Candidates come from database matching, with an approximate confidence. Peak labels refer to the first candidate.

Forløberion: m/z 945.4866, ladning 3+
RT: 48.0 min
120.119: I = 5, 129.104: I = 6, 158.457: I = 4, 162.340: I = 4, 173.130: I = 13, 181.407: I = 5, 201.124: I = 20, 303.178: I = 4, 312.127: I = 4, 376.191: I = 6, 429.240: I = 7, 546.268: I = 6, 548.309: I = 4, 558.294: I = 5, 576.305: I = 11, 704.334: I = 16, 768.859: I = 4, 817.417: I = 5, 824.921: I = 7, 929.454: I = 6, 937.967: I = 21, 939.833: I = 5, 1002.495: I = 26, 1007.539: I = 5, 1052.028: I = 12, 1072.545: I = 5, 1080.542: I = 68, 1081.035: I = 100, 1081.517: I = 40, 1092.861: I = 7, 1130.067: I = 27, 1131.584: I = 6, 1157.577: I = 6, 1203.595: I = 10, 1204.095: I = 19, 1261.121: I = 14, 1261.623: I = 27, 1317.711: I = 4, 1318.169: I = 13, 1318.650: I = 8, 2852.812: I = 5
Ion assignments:
173.130 → a2
201.124 → b2
376.191 → int. LDF
429.240 → b4
546.268 → y5
548.309 → a5
558.294 → b5-H2O
576.305 → b5
704.334 → y7
817.417 → y8
824.921 → y14^2
929.454 → y16-NH3^2
937.967 → y16^2
1002.495 → y17^2
1052.028 → y18^2
1080.542 → y19^2
1081.035 → y19^2+i
1130.067 → y20^2
1203.595 → y21^2
1204.095 → y21^2+i
1261.121 → y22^2
1261.623 → y22^2+i
Peptide: SLLDFVGVEPERVQFDWISAAEGNR 99%
Monoisotopic mass: 2833.4035 Da
Explained intensity: 75%
Source protein: Methyl-viologen-reducing hydrogenase, delta subunit (DEACI_4126, A0A8S0VYR2)
Organism: Acididesulfobacillus acetoxydans
Observed mass: 2833.438 Da
Residues the ladder does not order: S1-L2, P10-E11, R12-W17, S19-A20, A21-R25

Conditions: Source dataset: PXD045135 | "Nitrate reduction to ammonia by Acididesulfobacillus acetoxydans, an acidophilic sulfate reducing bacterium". Organism(s): Acididesulfobacillus acetoxydans. Recorded for this sample: strain: DSM 29876; material: cells; medium: anoxic basal medium with glycerol and yeast extract; time: mid-exponential phase; treatment: sulfate as electron acceptor (20 mM sulfate). The peptides result from digestion with trypsin. Spectra were acquired by HCD fragmentation; the instrument was Orbitrap Exploris 480.